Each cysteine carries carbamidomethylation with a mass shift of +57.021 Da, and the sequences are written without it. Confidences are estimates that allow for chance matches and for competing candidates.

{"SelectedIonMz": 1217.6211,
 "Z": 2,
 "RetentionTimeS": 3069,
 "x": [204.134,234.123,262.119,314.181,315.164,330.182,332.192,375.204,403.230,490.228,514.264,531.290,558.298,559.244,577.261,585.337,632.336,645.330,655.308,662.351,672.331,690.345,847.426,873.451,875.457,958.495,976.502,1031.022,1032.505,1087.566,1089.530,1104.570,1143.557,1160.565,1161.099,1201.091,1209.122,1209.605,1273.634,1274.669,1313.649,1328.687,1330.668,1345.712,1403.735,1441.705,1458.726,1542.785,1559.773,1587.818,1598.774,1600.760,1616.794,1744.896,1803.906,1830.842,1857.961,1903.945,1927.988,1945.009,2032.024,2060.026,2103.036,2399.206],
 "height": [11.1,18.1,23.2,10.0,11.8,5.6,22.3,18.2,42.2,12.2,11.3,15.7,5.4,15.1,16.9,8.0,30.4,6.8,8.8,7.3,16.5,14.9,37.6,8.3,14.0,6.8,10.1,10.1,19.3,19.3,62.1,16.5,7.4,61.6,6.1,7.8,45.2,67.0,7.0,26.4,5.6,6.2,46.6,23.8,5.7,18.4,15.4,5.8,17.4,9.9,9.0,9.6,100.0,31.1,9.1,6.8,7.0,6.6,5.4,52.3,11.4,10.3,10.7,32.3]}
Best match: NFLDSLKGTQGLAGGQSQTQAQGK
Est. probability: 99%
Competing matches: nothing close
Modified residues: none
Elemental formula: C102H168N32O37
Calculated mass: 2433.2248 Da
Cleavages seen: 19 of 23
Source protein: Pru domain-containing protein (SMACR_05728, A0A8S8ZEJ6)
Taxon: Sordaria macrospora
Neutral mass: 2433.228 Da
Order not shown by the fragments: N1-F2, G15-Q16, S17-Q18, G23-K24
Peak annotations:
y(2): 204.13
a(2): 234.12
b(2): 262.12
y(3)-H2O: 314.18
y(3)-NH3: 315.16
y(3): 332.19
b(3): 375.20
y(4): 403.23
b(4): 490.23
y(5)-NH3: 514.26
y(5): 531.29
b(5)-H2O: 559.24
b(5): 577.26
y(6): 632.34
a(6): 662.35
b(6)-H2O: 672.33
b(6): 690.35
y(8): 847.43
b(8): 875.46
b(9)-H2O: 958.50
b(9): 976.50
y(10): 1032.51
y(11): 1089.53
b(10): 1104.57
y(12): 1160.57
y(13): 1273.63
b(12): 1274.67
y(14)-NH3: 1313.65
b(13)-NH3: 1328.69
y(14): 1330.67
b(13): 1345.71
y(15)-NH3: 1441.71
y(15): 1458.73
y(16): 1559.77
b(16): 1587.82
y(17)-H2O: 1598.77
y(17): 1616.79
y(18): 1744.90
y(19): 1857.96
b(19): 1903.95
y(20)-NH3: 1927.99
y(20): 1945.01
b(20): 2032.02
y(21): 2060.03
b(21): 2103.04

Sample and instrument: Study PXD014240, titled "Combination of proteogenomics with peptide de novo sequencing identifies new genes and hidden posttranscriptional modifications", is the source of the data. The sample derives from Sordaria macrospora. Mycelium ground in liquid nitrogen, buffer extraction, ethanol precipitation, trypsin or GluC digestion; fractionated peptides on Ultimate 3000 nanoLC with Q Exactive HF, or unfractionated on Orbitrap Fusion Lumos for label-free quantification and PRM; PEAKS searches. Sample details: strain: R19027 (wild type); genotype: wild type; genome: PRJNA391581; material: mycelium; time: 7 days; medium: BMM liquid medium; method: trypsin digestion, pH 8. The peptides come from proteins digested with trypsin.